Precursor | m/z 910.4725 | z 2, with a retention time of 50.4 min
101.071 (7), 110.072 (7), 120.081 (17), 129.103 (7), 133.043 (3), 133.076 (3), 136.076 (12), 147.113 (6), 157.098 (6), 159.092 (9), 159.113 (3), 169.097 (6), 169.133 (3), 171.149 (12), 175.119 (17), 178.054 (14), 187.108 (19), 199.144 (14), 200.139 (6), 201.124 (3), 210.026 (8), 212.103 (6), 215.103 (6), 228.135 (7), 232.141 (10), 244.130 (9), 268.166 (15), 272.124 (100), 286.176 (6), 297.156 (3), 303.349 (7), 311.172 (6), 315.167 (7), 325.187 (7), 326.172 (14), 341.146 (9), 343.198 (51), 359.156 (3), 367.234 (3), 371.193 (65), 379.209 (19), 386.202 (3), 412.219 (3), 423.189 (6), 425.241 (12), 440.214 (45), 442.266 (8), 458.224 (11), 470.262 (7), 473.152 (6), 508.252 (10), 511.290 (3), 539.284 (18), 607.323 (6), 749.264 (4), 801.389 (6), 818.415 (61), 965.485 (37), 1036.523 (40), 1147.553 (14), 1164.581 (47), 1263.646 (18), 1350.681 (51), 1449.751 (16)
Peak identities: 175.12 y1+ +R, 232.14 y2+ +G, 379.21 y3+ +F, 508.25 y4+ +E, 607.32 y5+ +V, 818.42 y7+ +PN, 965.49 y8+ +F, 1036.52 y9+ +A, 1164.58 y10+ +Q, 1263.65 y11+ +V, 1350.68 y12+ +S, 1449.75 y13+ +V, 157.10 b2+ +VG, 272.12 b3+ +D, 371.19 b4+ +V, 470.26 b5+ +V, 801.39 y7-NH3+, 1147.55 y10-NH3+, 539.28 b6-H2O+, 129.10 a2+, 244.13 a3+, 343.20 a4+, 442.27 a5+, 159.11 VS-CO internal, 169.10 VS-H2O internal, 171.15 VV-CO internal, 187.11 VS internal, 199.14 VV internal, 200.14 VQ-CO internal, 212.10 PN internal, 215.10 DV internal, 228.14 VQ internal, 268.17 VVS-H2O internal, 286.18 VVS internal, 297.16 SVQ-H2O internal, 311.17 PNV internal, 315.17 SVQ internal, 386.20 SVQA internal, 440.21 PNVE internal, 101.07 imm Q, 120.08 imm F
Plausible peptides: {"VGDVVSVQAFPNVEFGR": "secure, 99%"}
PTMs: none | Calculated monoisotopic mass: 1818.9264 Da | Precursor error: +2.2 ppm | Intensity explained: 84% | Bond coverage: 14 of 16 | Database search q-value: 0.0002 | Residues the ladder does not order: V1-G2, P11-N12

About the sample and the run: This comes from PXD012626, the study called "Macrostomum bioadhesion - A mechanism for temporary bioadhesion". Species of origin: Macrostomum lignano. Sample conditions: strain: DV1; material: tail tissue; extract: deglycosylated. Cleavage enzyme: trypsin. Run on Q Exactive, fragmented with HCD.